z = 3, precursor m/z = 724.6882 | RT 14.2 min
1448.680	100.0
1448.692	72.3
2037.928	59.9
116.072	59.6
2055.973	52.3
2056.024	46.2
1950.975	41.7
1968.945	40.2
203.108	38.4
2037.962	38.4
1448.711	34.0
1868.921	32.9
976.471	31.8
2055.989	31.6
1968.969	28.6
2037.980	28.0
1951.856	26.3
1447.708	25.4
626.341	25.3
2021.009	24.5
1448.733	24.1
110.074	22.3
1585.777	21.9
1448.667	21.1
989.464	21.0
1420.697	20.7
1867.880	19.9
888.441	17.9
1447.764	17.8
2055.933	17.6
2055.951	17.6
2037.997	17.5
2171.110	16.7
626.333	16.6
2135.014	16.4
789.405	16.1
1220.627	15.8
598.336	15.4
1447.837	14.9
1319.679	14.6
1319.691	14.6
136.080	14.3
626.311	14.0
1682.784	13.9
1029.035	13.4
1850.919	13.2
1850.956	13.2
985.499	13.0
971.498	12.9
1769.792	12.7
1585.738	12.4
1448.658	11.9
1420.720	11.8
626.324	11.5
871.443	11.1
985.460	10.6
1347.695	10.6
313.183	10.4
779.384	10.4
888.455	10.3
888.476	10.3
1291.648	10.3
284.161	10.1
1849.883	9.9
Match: VPRSGEVYTCQVEHPSVTSP
ID confidence: 99%
Mods: none
Formula: C93H146N26O32S
Monoisotopic mass: 2171.0317 Da
Precursor mass error: +5.1 ppm
Share of listed intensity explained: 36%
Backbone bonds with an ion: 11 of 19
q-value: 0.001
Observed mass: 2171.043 Da
Residues the ladder does not order: V1-E6, T9-V12
Interpreted peaks: 110.074 (H immonium) | 116.072 (y1) | 203.108 (y2) | 284.161 (int(PSV)) | 598.336 (a6) | 626.324 (b6) | 871.443 (b8-NH3) | 888.455 (b8) | 971.498 (b9-H2O) | 976.471 (b18-H2O²⁺) | 985.460 (b18²⁺) | 1291.648 (a12) | 1319.679 (b12) | 1420.697 (a13) | 1447.708 (y13) | 1448.680 (b13) | 1585.738 (b14) | 1682.784 (b15) | 1769.792 (b16) | 1850.919 (b17-H2O) | 1868.921 (b17) | 1951.856 (b18-H2O) | 2055.951 (y19-NH3)

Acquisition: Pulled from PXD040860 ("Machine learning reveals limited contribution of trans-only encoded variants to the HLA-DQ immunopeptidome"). Source organism: Homo sapiens. Recorded for this sample: run type: fraction series; strain: IHW09023; material: HLA-homozygous B lymphoblastoid cells; medium: RPMI with 15% fetal bovine serum and sodium pyruvate; extract: HLA-DQ-bound peptides (SPVL3 antibody affinity eluate); fraction: RP-HPLC fraction 19. No protease was added before measurement. The mass spectrometer used for acquisition was TripleTOF 5600.